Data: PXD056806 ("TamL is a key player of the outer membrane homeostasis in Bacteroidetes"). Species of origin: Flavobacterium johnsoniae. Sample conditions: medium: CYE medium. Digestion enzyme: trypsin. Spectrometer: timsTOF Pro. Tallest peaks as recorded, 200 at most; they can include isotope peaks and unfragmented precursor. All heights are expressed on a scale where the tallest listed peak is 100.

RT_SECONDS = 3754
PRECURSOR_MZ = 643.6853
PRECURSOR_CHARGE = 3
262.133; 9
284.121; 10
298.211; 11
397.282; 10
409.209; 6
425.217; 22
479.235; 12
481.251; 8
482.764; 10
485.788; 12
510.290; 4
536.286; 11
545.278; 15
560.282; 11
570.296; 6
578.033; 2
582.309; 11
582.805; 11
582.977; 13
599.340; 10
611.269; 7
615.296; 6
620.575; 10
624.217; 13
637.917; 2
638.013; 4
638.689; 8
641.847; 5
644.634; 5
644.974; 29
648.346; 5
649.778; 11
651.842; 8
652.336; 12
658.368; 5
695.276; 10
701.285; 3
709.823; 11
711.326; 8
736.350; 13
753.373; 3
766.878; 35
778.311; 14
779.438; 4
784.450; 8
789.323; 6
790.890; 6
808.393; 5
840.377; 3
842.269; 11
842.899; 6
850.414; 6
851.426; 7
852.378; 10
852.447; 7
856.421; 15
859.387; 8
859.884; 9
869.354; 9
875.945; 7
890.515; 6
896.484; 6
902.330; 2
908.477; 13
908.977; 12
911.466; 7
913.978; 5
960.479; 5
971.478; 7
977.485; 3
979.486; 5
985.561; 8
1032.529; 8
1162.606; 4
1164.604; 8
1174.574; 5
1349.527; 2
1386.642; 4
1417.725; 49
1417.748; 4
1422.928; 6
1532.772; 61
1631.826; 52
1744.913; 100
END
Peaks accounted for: 284.121 [int(DPA)], 298.211 [b3], 397.282 [b4], 425.217 [y7²⁺], 582.309 [y16³⁺], 638.013 [precursor-NH3³⁺], 651.842 [y12-H2O²⁺], 652.336 [y12-NH3²⁺], 766.878 [y14²⁺], 908.477 [y17²⁺], 908.977 [y17²⁺ M+1], 960.479 [y8-NH3], 977.485 [y8], 1162.606 [y10], 1417.725 [y13], 1532.772 [y14], 1631.826 [y15], 1744.913 [y16]
Proposed peptide: LAIVDPASGKQPLFTEDK
Match probability: 0.90
Elemental formula: C87H141N21O28
Calculated monoisotopic mass: 1928.0255 Da
Error: +4.4 ppm
Matched intensity: 45%
Bonds covered: 8 of 17
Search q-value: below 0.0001
Neutral mass: 1928.034 Da